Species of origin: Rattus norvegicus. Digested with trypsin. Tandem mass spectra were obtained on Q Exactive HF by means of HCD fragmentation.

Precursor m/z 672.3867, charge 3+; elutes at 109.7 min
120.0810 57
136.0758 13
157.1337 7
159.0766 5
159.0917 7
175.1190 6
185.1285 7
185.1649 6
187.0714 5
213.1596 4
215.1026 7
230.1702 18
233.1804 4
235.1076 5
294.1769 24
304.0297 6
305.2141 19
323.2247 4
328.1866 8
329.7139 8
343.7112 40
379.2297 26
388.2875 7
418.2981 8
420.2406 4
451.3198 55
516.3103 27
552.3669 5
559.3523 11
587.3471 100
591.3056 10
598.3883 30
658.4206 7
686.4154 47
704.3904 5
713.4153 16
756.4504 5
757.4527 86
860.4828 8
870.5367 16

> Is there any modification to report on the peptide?
Yes; a TMTpro tag on the N-terminus and a TMTpro tag on K13.

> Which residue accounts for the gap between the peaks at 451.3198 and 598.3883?
The gap comes to 147.0685. The residue that fits is phenylalanine (F), residue mass 147.0684.

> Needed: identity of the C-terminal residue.
Lysine, symbol K.

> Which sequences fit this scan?
(+304.21)-PNAVALVDAFDFK(+304.21) (confidence 0.99)

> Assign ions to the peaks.
* 587.35 = b_3
* 757.45 = b_5
* 120.08 = Imm-F
* 451.32 = y_1
* 686.42 = b_4
* 598.39 = y_2
* 516.31 = b_2
* 305.21 = cleaved tag
* 713.42 = y_3
* 870.54 = b_6
* 559.35 = a_3
* 860.48 = y_4
* 328.19 = int(LVD)
* 185.13 = int(AL)
* 157.13 = int(AL-CO)
* 658.42 = a_4
* 215.10 = int(VD)
* 185.16 = int(LV-CO)
* 159.08 = int(DA-CO)
* 187.07 = int(DA)
* 213.16 = int(LV)

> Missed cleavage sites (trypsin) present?
No.

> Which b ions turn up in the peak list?
b2, b3, b4, b5 and b6.

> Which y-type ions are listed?
y1, y2, y3 and y4.